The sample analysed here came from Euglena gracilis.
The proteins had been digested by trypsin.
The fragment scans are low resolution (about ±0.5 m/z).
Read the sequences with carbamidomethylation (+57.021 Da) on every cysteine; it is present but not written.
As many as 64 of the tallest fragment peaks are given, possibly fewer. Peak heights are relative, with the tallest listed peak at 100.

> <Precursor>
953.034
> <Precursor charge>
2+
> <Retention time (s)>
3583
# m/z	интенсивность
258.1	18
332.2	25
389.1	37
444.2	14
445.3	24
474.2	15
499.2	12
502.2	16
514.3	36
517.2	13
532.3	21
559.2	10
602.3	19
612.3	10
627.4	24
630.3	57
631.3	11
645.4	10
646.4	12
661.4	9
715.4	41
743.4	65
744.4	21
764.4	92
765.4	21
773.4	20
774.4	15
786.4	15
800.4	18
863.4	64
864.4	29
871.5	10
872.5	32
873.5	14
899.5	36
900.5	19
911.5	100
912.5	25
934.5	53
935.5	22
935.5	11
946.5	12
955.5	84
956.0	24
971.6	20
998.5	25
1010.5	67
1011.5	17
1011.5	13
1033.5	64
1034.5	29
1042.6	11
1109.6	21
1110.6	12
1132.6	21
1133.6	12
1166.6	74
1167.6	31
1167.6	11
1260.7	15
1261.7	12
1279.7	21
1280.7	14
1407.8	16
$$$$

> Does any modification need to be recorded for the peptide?
No modifications to list.

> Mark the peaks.
b3 = 332.2, b4 = 445.3, b5-H2O = 514.3, y8²⁺ = 517.2, b5 = 532.3, b6-H2O = 627.4, b6 = 645.4, b7 = 773.4, y6 = 863.4, y6+i = 864.4, b8 = 872.5, b8+i = 873.5, y7 = 934.5, y7+i = 935.5, b9 = 971.6, y8 = 1033.5, y8+i = 1034.5, b10 = 1042.6, y9 = 1132.6, y9+i = 1133.6, y10 = 1260.7, y10+i = 1261.7

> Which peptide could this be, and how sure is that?
1) FALISLQVVAPLEYWR (0.99)